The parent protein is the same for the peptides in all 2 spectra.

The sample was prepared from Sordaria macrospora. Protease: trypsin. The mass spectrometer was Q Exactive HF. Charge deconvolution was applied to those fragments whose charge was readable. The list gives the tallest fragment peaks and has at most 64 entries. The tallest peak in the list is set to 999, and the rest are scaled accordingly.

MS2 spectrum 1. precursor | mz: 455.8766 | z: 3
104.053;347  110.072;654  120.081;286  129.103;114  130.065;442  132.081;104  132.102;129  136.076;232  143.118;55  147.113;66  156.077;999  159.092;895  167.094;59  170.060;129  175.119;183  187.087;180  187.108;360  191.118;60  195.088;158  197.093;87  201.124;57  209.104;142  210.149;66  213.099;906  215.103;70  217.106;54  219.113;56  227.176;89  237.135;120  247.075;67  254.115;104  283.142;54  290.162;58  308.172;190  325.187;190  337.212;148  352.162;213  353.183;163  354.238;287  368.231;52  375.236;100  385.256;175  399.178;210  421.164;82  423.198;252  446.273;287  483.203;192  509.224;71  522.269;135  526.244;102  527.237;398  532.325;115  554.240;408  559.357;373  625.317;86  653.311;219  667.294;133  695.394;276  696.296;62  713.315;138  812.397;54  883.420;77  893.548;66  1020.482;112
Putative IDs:
- MDVHAVWAGWGH	0.99
Assignments:
156.077 y(1)
213.099 y(2)
399.178 y(3)
527.237 y(5)
713.315 y(6)
883.420 y(8)
1020.482 y(9)
247.075 b(2)
483.203 b(4)
554.240 b(5)
653.311 b(6)
195.088 y(2)-H2O
526.244 a(5)
625.317 a(6)
187.108 internal DV-CO
209.104 internal HA
215.103 internal DV
237.135 internal VH
308.172 internal VHA
352.162 internal DVH
423.198 internal DVHA
104.053 Imm-M
110.072 Imm-H
159.092 Imm-W

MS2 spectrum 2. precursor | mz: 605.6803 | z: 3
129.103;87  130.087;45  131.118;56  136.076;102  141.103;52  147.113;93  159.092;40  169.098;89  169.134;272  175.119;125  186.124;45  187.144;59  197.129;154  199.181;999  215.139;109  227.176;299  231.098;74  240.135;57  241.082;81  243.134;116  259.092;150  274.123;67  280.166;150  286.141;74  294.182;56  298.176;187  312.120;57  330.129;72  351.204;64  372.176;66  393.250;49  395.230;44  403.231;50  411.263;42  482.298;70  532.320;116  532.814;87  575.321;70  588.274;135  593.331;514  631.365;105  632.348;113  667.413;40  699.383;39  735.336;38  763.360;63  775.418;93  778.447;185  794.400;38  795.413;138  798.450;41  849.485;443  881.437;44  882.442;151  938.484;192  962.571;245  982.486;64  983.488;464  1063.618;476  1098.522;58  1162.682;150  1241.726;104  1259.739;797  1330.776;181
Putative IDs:
- IIEEAPVTIAK(cam)PTTFK	0.90
Assignments:
147.113 y(1)
294.182 y(2)
395.230 y(3)
593.331 y(5)
778.447 y(6)
849.485 y(7)
962.571 y(8)
1063.618 y(9)
1162.682 y(10)
1259.739 y(11)
1330.776 y(12)
227.176 b(2)
129.103 y(1)-H2O
130.087 y(1)-NH3
575.321 y(5)-H2O
1241.726 y(11)-H2O
199.181 a(2)
141.103 internal AP-CO
169.098 internal AP
169.134 internal PV-CO
187.144 internal TI-CO
197.129 internal PV
215.139 internal TI
231.098 internal EE-CO
241.082 internal EE-H2O
243.134 internal IE
259.092 internal EE
280.166 internal PVT-H2O
298.176 internal PVT
312.120 internal EEA-H2O
330.129 internal EEA
372.176 internal IEE
411.263 internal PVTI
482.298 internal PVTIA
667.413 internal PVTIAK(cam)

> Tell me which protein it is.
Biotin carboxylase (SMACR_09567, A0A8S8ZG96).